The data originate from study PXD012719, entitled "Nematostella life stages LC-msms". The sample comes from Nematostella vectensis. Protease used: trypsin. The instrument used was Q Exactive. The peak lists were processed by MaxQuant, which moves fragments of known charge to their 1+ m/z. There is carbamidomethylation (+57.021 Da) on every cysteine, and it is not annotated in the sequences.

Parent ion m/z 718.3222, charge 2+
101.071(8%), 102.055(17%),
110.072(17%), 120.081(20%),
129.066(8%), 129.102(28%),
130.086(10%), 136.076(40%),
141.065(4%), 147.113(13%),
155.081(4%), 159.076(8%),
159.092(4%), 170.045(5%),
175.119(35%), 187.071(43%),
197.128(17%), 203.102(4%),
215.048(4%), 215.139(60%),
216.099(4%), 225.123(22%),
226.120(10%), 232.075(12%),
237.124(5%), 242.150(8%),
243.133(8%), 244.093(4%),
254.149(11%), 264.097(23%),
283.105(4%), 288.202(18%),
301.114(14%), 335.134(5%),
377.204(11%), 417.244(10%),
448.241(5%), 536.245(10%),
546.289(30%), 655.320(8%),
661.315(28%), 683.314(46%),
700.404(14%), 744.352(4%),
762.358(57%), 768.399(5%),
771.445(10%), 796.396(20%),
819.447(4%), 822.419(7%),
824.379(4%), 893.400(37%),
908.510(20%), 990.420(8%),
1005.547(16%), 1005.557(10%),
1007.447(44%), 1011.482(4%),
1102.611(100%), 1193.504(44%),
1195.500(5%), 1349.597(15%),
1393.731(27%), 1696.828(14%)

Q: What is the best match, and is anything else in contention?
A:
- ELGENMTDEELR - near certain

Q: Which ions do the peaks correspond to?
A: 102.055 a1, 175.119 y1, 215.139 a2, 225.123 b2-H2O, 243.133 b2, 283.105 GEN-H2O internal, 288.202 y2, 301.114 GEN internal, 417.244 y3, 546.289 y4, 661.315 y5, 744.352 y6-H2O, 762.358 y6, 893.400 y7, 990.420 y8-NH3, 1007.447 y8, 1193.504 y10

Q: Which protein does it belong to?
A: EF-hand domain-containing protein (NEMVEDRAFT_v1g226527, A7RU39), residues 130 to 141.

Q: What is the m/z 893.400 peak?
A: The peak at m/z 893.400 is y7: the last 7 residues (MTDEELR), charge 1+.